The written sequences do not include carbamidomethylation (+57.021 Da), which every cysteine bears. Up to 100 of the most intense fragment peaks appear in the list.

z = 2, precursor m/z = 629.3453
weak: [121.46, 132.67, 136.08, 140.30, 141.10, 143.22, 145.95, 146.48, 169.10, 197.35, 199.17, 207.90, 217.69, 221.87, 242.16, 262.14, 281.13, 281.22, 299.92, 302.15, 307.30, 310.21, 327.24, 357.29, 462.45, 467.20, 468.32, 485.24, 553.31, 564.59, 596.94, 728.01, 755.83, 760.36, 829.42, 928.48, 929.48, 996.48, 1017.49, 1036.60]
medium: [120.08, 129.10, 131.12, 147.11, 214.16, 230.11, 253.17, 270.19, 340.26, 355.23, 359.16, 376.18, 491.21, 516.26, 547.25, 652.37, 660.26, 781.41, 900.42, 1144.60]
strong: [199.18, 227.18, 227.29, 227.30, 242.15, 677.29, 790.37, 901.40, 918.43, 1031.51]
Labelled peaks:
147.11: y1
262.14: y2
376.18: y3
491.21: y4
677.29: y5
790.37: y6
918.43: y7
1031.51: y8
516.26: y8^2
1144.60: y9
227.18: b2
340.26: b3
468.32: b4
129.10: y1-H2O
359.16: y3-NH3
660.26: y5-NH3
900.42: y7-H2O
901.40: y7-NH3
199.18: a2
214.16: internal-IQ-CO
242.15: internal-IQ
355.23: internal-IIQ
Proposed sequence: LIIQIWDNDK - 0.99
Modifications: none
Chemical formula: C58H92N14O17
Mass error: -0.3 ppm
Explained intensity: 67%
Backbone bonds with an ion: 9 of 9
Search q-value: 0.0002
Taxon: Homo sapiens
Stretches of unproven order: none

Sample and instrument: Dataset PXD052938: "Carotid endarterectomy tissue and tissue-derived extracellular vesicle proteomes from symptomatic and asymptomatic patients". The sample originates from Homo sapiens. The peptides result from digestion with trypsin. Spectra were recorded on Orbitrap Exploris 480 using HCD fragmentation.